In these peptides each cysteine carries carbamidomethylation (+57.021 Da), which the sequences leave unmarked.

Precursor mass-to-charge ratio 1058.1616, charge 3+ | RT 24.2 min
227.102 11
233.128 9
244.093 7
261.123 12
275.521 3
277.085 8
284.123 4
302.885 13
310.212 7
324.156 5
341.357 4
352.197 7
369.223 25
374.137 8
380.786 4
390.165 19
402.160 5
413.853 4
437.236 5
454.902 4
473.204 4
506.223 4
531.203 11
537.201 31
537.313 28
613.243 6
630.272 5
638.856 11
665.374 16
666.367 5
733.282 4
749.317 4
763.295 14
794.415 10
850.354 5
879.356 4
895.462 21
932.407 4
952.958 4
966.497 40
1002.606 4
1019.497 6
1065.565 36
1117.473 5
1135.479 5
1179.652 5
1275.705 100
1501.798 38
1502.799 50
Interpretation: VSAENEYGVGEPYEM(+15.99)PEPIVATEQPAPPR
Match probability: 0.90
Mods: oxidation on M15
Monoisotopic mass: 3171.4707 Da
Matched intensity: 85%
Backbone bonds with an ion: 12 of 28
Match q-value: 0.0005
From protein: Titin (Ttn, A2ASS6)
Protein positions: 30311-30339
Species: Mus musculus
Observed mass: 3171.463 Da
Labelled peaks: 227.102 -> EP internal, 233.128 -> PY-CO internal, 244.093 -> EN internal, 261.123 -> PY internal, 277.085 -> EM(+15.99) internal, 284.123 -> GEP internal, 310.212 -> PIV internal, 324.156 -> PEP internal, 352.197 -> y3-NH3, 369.223 -> y3, 374.137 -> EM(+15.99)P internal, 390.165 -> EPY internal, 402.160 -> SAEN internal, 437.236 -> PEPI internal, 537.201 -> PYEM(+15.99) internal, 537.313 -> y5, 613.243 -> b6-NH3, 630.272 -> b6, 665.374 -> y6, 763.295 -> PYEM(+15.99)PE internal, 794.415 -> y7, 850.354 -> b8, 895.462 -> y8, 966.497 -> y9, 1019.497 -> y18²⁺, 1065.565 -> y10, 1117.473 -> b11-H2O, 1135.479 -> b11, 1275.705 -> y12, 1501.798 -> y14, 1502.799 -> y14 13C

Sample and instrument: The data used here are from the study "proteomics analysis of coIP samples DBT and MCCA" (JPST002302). Sample organism: Mus musculus. Recorded for this sample: treatment: anti-MCCA antibody pull-down. Enzyme: trypsin. Setup: Q Exactive, HCD.